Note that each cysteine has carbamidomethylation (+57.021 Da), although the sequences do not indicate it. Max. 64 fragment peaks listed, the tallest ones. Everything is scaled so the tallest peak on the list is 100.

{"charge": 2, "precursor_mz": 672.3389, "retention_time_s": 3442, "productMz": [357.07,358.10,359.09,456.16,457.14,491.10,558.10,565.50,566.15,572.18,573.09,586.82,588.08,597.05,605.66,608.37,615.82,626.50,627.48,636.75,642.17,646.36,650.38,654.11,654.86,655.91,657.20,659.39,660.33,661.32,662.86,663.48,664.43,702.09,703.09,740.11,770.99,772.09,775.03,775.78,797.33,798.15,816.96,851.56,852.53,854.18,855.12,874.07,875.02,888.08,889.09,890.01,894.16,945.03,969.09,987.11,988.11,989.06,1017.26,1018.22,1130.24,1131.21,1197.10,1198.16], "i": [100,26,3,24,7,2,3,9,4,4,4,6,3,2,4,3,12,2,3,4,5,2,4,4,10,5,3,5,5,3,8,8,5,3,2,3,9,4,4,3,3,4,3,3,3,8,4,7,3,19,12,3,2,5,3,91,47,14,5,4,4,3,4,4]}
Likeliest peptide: LAGDESEDVAPLK
How sure: possible, 45%
Lower-ranked matches: anything else [possible, 55%]
Measured neutral mass: 1342.663 Da
Peaks accounted for: y3 or b4 = 357.07 | y12++ = 615.82 | y6 = 642.17 | precursor-H2O++ = 662.86 | b7 = 702.09 | y7 = 770.99 | y7 M+1 = 772.09 | b8 = 816.96 | a9 = 888.08 | y9 or b10 = 987.11

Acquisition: Cleaved with trypsin. Spectra were acquired by CID fragmentation. Fragment m/z values are accurate only to about 0.5.